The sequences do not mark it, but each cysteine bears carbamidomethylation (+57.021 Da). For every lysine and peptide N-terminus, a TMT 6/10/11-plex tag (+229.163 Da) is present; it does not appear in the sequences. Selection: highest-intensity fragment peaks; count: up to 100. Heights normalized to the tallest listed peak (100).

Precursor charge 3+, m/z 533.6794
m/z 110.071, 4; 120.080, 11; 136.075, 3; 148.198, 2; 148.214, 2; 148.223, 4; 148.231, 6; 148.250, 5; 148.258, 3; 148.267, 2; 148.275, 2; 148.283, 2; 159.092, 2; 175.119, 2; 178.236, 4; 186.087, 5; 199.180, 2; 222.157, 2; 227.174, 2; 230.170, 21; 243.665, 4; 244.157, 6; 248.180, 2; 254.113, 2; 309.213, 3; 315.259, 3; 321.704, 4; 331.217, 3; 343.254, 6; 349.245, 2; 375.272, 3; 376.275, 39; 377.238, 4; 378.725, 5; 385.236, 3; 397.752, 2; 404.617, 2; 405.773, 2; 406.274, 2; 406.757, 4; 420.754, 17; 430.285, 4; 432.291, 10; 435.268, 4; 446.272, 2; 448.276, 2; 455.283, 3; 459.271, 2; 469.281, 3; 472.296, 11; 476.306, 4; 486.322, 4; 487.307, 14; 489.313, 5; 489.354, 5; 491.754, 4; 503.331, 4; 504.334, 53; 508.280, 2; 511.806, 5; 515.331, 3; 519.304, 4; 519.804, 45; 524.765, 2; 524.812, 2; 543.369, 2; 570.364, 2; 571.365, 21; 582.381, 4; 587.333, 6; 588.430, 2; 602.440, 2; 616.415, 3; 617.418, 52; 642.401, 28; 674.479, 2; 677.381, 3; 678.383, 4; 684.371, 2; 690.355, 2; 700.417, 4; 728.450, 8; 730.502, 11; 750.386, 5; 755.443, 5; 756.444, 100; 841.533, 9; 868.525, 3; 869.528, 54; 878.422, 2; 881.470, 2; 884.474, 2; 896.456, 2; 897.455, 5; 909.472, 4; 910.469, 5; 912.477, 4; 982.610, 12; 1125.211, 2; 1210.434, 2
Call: LEVANLLLQK
Confidence: 99%
Modified residues: only the fixed ones | Elemental formula: C68[13C]8H133N15[15N]2O19 | Error: -0.6 ppm | Matched intensity: 60% | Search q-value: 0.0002 | Source protein: Ankyrin 3 (ANK3, A0ABI7YPN3) | Location: 578-587 | Protein's organism: Felis catus | Precursor neutral mass: 1598.016 Da
Assignments: 186.087 AN internal, 199.180 LL-CO internal, 227.174 LL internal, 230.170 tag ion, 244.157 y2-NH3++, 309.213 y3++, 315.259 a1+, 343.254 b1+, 376.275 y1+, 472.296 b2+, 486.322 y2-H2O+, 487.307 y2-NH3+, 504.334 y2+, 543.369 a3+, 571.365 b3+, 617.418 y3+, 642.401 b4+, 728.450 a5+, 730.502 y4+, 756.444 b5+, 841.533 a6+, 869.528 b6+, 982.610 b7+

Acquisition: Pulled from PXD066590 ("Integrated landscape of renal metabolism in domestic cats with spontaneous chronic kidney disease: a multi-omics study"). Sample from Felis catus. Conditions of this sample: material: kidney medulla. The protease used was trypsin. Which instrument? Orbitrap Fusion Lumos.